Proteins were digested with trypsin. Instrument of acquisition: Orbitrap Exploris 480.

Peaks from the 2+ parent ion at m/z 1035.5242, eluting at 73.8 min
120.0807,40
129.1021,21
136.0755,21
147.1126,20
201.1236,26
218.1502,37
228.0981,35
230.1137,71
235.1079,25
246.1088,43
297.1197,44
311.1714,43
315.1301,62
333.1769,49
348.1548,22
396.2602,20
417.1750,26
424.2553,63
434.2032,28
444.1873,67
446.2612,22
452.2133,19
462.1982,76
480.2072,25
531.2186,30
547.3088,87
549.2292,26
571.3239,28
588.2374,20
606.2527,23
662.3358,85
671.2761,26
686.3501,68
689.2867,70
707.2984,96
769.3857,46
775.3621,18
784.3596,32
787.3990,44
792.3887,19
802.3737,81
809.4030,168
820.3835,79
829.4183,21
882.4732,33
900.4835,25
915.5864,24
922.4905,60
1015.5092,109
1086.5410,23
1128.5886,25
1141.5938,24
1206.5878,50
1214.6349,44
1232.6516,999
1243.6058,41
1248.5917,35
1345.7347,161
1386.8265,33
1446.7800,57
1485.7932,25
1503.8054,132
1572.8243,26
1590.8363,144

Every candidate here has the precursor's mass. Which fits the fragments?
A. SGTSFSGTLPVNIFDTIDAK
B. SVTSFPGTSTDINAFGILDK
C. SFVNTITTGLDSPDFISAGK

Answer: A
Ion matches (b and y): 15 for A, 1 for B and 3 for C.

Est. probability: 0.99
Matched peaks:
ion	m/z
y1	147.1126
y2	218.1502
y3	333.1769
y4	446.2612
y5	547.3088
y6	662.3358
y7	809.4030
y8	922.4905
y11	1232.6516
y12	1345.7347
y13	1446.7800
y14	1503.8054
y15	1590.8363
b3	246.1088
b5	480.2072
y1-H2O	129.1021
y2-NH3	201.1236
y11-H2O	1214.6349
y14-H2O	1485.7932
y15-H2O	1572.8243
b3-H2O	228.0981
b4-H2O	315.1301
b5-H2O	462.1982
b6-H2O	549.2292
b7-H2O	606.2527
b8-H2O	707.2984
b9-H2O	820.3835
a5	452.2133
int. SF	235.1079
int. PVN	311.1714
int. LPVN	424.2553
int. PVNIF	571.3239
int. PVNIFD	686.3501
imm(F)	120.0807